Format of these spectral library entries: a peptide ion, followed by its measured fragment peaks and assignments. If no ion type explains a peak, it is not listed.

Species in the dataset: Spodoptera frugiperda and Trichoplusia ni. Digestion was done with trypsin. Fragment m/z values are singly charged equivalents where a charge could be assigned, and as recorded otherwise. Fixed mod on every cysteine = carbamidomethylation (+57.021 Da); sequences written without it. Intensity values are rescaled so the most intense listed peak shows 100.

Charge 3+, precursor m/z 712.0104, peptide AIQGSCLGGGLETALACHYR
"110.072","20" (imm. H)
"133.043","24" (imm. C(cam))
"136.076","27" (imm. Y)
"157.134","100" (a2)
"158.092","7" (y1-NH3)
"175.119","39" (y1)
"185.129","32" (b2)
"228.135","9" (internal LGG)
"255.109","11" (internal QGS-H2O)
"273.119","18" (internal QGS)
"287.081","18" (internal GSC-H2O)
"305.092","10" (internal GSC)
"313.187","8" (b3)
"338.182","13" (y2)
"344.184","7" (internal LET)
"475.241","16" (y3)
"635.269","31" (y4)
"674.327","7" (y12²⁺)
"694.319","6" (y13-NH3²⁺)
"706.308","63" (y5)
"819.392","51" (y6)
"890.431","44" (y7)
"975.459","6" (y18²⁺)
"991.478","62" (y8)
"1102.511","10" (y9-H2O)
"1120.523","50" (y9)
"1233.608","9" (y10)
"1290.626","14" (y11)
"1347.653","19" (y12)
"1404.667","73" (y13)
"1517.758","14" (y14)
"1821.854","8" (y17)
"1931.887","12" (y18-H2O)
ID confidence: confident

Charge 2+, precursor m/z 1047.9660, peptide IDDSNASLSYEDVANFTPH
"110.072","14" (imm. H)
"120.081","4" (imm. F)
"136.076","13" (imm. Y)
"156.077","47" (y1)
"158.092","3" (internal NA-CO)
"185.055","2" (internal DS-H2O)
"186.087","9" (internal NA)
"201.123","12" (a2)
"202.082","9" (internal SN)
"203.066","5" (internal DS)
"229.118","9" (b2)
"231.061","6" (internal DD)
"235.119","42" (y2-H2O)
"253.129","100" (y2)
"255.109","5" (internal SNA-H2O)
"273.119","11" (internal SNA)
"300.081","4" (internal DDS-H2O)
"317.110","6" (internal DSN)
"318.093","5" (internal DDS)
"336.166","4" (y3-H2O)
"344.145","13" (b3)
"354.177","13" (y3)
"388.146","8" (internal DSNA)
"408.140","3" (internal YED)
"413.167","5" (b4-H2O)
"432.134","6" (internal DDSN)
"495.172","6" (internal SYED)
"501.246","5" (y4)
"528.195","6" (b5-NH3)
"545.220","4" (b5)
"598.246","4" (b6-H2O)
"599.231","4" (b6-NH3)
"615.290","9" (y5)
"616.258","9" (b6)
"685.277","9" (b7-H2O)
"703.286","3" (b7)
"785.391","7" (y7)
"798.361","4" (b8-H2O)
"900.424","7" (y8)
"1011.445","2" (y9-H2O)
"1029.456","8" (y9)
"1192.526","9" (y10)
"1262.526","2" (y11-NH3)
"1279.557","17" (y11)
"1392.647","6" (y12)
"1479.672","8" (y13)
"1550.721","3" (y14)
ID confidence: confident